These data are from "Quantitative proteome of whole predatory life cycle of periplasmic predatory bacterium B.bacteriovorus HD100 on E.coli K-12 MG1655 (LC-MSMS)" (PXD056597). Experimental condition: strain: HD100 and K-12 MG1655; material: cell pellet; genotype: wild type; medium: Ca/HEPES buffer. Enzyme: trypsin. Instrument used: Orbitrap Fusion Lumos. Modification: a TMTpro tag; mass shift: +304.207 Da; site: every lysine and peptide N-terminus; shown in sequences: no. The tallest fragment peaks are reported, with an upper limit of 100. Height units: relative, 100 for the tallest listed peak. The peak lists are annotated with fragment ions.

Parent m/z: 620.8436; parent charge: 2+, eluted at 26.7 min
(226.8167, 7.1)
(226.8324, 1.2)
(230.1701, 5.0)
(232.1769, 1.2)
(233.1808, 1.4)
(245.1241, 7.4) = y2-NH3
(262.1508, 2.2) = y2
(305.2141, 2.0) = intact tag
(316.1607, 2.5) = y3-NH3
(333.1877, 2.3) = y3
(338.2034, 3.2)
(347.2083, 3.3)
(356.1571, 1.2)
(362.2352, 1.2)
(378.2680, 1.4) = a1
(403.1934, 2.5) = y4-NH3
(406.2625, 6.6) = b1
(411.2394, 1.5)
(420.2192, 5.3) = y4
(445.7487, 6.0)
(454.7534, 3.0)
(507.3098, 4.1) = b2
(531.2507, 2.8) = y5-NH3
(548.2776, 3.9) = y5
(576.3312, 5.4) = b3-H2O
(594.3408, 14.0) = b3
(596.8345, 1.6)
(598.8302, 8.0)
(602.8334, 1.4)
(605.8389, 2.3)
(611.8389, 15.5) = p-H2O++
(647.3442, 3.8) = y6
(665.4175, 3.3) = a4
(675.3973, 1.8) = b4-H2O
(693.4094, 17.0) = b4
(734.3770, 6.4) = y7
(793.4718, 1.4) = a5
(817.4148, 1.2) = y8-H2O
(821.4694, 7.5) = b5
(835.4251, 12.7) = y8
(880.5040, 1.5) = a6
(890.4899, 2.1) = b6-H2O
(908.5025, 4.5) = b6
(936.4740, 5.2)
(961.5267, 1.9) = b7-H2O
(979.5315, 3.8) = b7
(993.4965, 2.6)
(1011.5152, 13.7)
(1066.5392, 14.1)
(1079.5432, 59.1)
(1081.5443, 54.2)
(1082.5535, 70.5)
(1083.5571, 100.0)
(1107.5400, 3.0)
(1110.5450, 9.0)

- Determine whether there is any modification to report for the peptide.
  No modifications to list.

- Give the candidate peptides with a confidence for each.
  TTSVQSASR
ID confidence: 99%
Close rivals: -

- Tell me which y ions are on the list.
  y2, y3, y4, y5, y6, y7 and y8.

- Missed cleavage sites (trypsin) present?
  The peptide contains none.